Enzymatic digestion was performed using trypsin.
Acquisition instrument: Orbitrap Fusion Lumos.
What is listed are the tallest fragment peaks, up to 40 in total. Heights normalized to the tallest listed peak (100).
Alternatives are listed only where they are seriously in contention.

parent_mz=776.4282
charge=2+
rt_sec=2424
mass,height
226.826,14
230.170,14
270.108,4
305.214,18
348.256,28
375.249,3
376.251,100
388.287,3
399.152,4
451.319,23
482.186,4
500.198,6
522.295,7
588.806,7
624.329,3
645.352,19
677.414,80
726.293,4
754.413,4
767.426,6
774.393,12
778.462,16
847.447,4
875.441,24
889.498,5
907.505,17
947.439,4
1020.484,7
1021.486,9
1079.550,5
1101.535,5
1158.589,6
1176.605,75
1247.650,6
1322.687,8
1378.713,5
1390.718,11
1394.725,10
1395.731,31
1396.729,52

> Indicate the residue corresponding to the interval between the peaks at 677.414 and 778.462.
Gap: 101.048 | Match: threonine (T) | Residue mass: 101.048

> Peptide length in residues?
The peptide is 9 residues long.

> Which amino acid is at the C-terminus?
K = lysine.

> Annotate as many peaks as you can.
451.319 y1 +K(+304.21), 677.414 y3 +PE, 778.462 y4 +T, 907.505 y5 +E, 1079.550 y7 +GD, 1176.605 y8 +P, 588.806 y8++, 376.251 b1 +(+304.21)-A, 645.352 b4 +PGD, 774.393 b5 +E, 875.441 b6 +T, 1101.535 b8 +PE, 889.498 y5-H2O, 1158.589 y8-H2O, 348.256 a1, 847.447 a6, 767.426 precursor-H2O++, 270.108 internal PGD, 399.152 internal PGDE, 500.198 internal PGDET, 305.214 cleaved tag

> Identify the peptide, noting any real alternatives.
- (+304.21)-APGDETPEK(+304.21)	0.99

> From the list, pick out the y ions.
y1, y3, y4, y5, y7 and y8.

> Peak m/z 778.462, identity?
The ion y4 accounts for m/z 778.462: the last 4 residues (TPEK), charge 1+.

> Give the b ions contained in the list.
b1, b4, b5, b6 and b8.